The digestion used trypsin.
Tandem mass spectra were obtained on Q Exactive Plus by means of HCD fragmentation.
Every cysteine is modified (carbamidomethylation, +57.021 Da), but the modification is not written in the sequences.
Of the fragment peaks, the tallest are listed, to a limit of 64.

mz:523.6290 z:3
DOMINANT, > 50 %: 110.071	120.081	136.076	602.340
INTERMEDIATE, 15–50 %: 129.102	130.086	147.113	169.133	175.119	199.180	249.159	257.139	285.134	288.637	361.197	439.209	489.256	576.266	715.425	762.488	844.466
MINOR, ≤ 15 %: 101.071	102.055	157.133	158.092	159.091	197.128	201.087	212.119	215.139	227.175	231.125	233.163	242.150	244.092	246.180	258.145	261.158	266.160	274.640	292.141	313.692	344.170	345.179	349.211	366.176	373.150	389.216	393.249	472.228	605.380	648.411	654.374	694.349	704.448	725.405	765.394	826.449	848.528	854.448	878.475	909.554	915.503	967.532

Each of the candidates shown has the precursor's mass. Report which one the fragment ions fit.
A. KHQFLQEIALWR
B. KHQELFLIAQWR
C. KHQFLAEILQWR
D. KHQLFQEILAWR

The answer is C. Matched b and y ion counts: 5 for A, 4 for B, 12 for C and 5 for D.

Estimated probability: 99%
Labelled peaks:
110.071,H immonium
120.081,F immonium
602.340,y4
489.256,y3
175.119,y1
715.425,y5
361.197,y2
844.466,y6
199.180,int(IL-CO)
854.448,b7
915.503,y7
261.158,int(FL)
102.055,E immonium
159.091,W immonium
472.228,y3-NH3
344.170,y2-NH3
826.449,y6-H2O
233.163,int(FL-CO)
389.216,int(QFL)
101.071,Q immonium
201.087,int(AE)
967.532,b8
266.160,b2
227.175,int(IL)
242.150,int(LQ)
158.092,y1-NH3
654.374,b5
725.405,b6
Probable second peptide in the scan: HFPGHLLAWDFVK, charge 3, m/z 522.94; its peaks: y1 147.113, y2 246.180, b2 285.134, y3 393.249, b4 439.209, b5 576.266, y6 765.394, y7 878.475